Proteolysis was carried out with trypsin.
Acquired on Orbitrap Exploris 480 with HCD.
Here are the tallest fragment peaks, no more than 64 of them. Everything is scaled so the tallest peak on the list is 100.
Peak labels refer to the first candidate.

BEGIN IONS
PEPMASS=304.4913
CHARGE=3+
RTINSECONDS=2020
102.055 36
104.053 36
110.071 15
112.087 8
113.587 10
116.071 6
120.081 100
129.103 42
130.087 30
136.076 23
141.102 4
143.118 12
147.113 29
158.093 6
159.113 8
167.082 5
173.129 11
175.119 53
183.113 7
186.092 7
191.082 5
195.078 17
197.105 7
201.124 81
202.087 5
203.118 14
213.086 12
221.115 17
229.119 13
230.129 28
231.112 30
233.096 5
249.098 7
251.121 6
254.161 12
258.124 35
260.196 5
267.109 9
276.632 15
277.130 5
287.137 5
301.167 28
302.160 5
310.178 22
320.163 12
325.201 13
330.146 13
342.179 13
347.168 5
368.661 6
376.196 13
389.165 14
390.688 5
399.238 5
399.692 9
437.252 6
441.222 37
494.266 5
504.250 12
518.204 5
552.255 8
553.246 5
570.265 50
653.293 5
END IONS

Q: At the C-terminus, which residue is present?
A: The residue is arginine (R).

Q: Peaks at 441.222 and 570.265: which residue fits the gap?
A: Spacing 129.043 -> glutamate (E), residue mass 129.043.

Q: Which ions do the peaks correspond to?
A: 175.119 is y1 +R, 441.222 is y3 +HE, 221.115 is y3^2+, 570.265 is y4 +E, 342.179 is y5^2+ +L, 399.692 is y6^2+ +D, 229.119 is b2 +ID, 158.093 is y1-NH3, 287.137 is y2-NH3, 552.255 is y4-H2O, 276.632 is y4-H2O^2+, 390.688 is y6-H2O^2+, 201.124 is a2, 102.055 is imm(E), 110.071 is imm(H), 112.087 is imm(R-NH3)

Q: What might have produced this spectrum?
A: IDLEHER
Conf.: 0.99
Also possible: none close

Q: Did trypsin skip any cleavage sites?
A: Zero.

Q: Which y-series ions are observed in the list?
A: y1, y3, y4, y5 and y6.

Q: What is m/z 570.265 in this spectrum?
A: The m/z 570.265 peak is y4, meaning the last 4 residues (EHER), charge 1+.